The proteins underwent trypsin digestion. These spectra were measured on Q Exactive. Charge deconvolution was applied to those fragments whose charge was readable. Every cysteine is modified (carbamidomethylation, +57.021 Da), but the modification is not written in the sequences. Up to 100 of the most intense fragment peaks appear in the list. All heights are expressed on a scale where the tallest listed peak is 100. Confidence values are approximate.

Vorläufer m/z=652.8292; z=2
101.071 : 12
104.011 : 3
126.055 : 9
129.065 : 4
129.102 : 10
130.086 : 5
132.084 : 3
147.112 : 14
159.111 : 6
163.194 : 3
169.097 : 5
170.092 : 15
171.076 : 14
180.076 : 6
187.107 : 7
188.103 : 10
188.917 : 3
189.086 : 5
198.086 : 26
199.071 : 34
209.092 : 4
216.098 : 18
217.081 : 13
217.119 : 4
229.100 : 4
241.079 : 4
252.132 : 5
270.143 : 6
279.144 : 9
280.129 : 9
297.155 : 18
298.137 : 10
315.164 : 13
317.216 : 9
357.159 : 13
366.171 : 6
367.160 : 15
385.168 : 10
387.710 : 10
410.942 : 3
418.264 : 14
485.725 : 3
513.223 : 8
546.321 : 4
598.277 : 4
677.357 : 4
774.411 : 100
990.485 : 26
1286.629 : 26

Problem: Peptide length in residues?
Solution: Its length is 12 residues.

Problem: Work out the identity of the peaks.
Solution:
- 101.071: a1
- 129.102: y1-H2O
- 130.086: y1-NH3
- 147.112: y1
- 159.111: internal-SV-CO
- 169.097: internal-SV-H2O
- 187.107: internal-SV
- 188.103: a2
- 189.086: internal-SE-CO
- 198.086: b2-H2O
- 199.071: b2-NH3
- 216.098: b2
- 217.081: internal-SE
- 229.100: internal-PM
- 297.155: b3-H2O
- 298.137: b3-NH3
- 315.164: b3
- 317.216: y3
- 357.159: internal-PMQ
- 385.168: b4-NH3
- 387.710: y7²⁺
- 418.264: y4
- 513.223: b5-H2O
- 546.321: y5
- 677.357: y6
- 774.411: y7
- 990.485: y9

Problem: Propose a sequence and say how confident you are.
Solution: QSVSEPMQTGLK (confident, 99%)

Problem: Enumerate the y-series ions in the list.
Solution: y1, y3, y4, y5, y6, y7 and y9.